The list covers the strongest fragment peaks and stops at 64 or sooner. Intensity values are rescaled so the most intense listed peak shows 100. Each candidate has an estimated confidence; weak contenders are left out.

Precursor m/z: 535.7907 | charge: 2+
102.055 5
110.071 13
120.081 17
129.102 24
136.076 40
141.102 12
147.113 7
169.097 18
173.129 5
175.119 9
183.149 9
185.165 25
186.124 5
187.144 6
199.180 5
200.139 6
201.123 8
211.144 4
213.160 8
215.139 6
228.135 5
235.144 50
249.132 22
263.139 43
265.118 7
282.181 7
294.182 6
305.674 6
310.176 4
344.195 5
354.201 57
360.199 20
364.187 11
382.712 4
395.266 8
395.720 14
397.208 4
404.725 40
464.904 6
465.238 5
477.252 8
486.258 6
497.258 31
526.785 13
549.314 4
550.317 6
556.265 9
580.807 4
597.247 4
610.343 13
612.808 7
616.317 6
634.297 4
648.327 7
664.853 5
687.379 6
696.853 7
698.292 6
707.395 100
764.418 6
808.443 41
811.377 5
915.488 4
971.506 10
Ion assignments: y1 175.12 | y4 360.20 | y5 497.26 | y5++ 249.13 | y6 610.34 | y6++ 305.67 | y7 707.40 | y7++ 354.20 | y8 808.44 | y8++ 404.73 | y9 971.51 | y9++ 486.26 | b2 263.14 | b3 364.19 | y8-H2O++ 395.72 | y9-H2O++ 477.25 | a2 235.14 | parent-H2O++ 526.79 | int PL-CO 183.15 | int PL 211.14 | int YT 265.12 | imm(H) 110.07 | imm(Y) 136.08
Candidates, best first:
1) VYTPLHGAGR	99%
Mods: none | Molecular formula: C48H75N15O13 | Precursor error: -0.0 ppm | Matched intensity: 65% | Cleavages seen: 7 of 9 | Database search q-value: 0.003 | Precursor neutral mass: 1069.567 Da | Termini: one end was not made by the enzyme | Residues whose order the peaks leave open: G7-G9

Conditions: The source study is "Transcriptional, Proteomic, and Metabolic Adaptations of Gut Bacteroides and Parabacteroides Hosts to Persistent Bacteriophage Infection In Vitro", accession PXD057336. The peptides come from proteins digested with trypsin. Spectra were recorded on Orbitrap Exploris 480 using HCD fragmentation.